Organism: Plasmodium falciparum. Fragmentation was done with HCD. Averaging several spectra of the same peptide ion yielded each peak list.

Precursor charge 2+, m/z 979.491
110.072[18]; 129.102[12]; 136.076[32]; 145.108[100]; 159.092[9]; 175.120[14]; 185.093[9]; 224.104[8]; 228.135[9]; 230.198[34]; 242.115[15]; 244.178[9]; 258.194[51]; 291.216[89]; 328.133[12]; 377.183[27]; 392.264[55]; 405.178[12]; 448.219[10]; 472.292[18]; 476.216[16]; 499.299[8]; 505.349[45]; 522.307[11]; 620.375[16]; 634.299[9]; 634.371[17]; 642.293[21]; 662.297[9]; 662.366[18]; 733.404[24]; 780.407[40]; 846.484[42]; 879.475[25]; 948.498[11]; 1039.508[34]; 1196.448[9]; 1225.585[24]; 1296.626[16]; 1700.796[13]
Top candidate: [+144.1021]-LPSGYAWC[+57.0215]VC[+57.0215]DITK[+144.1021]
Posterior probability: 0.99
Also possible: none
Modifications: an iTRAQ 4-plex tag on the N-terminus, carbamidomethylation on C8, carbamidomethylation on C10 and an iTRAQ 4-plex tag on K14 | Elemental formula: C82[13C]6H136N20[15N]2O24S2 | Theoretical neutral mass: 1956.9681 Da | Intensity explained: 76% | Bond coverage: 11 of 13 | Taxon: Plasmodium falciparum | Stretches of unproven order: P2-G4
Peak identities:
- imm(Y), 136.076
- whole tag, 145.108
- imm(W), 159.092
- internal-PS, 185.093
- internal-PSG-18, 224.104
- a1, 230.198
- internal-PSG, 242.115
- b1, 258.194
- y1, 291.216
- y2, 392.264
- internal-PSGY, 405.178
- internal-PSGYA, 476.216
- b4, 499.299
- y3, 505.349
- y4, 620.375
- a5, 634.371
- internal-PSGYAW, 662.297
- b5, 662.366
- b6, 733.404
- y5, 780.407
- y6, 879.475
- y7, 1039.508
- y8, 1225.585
- y9, 1296.626
- y13, 1700.796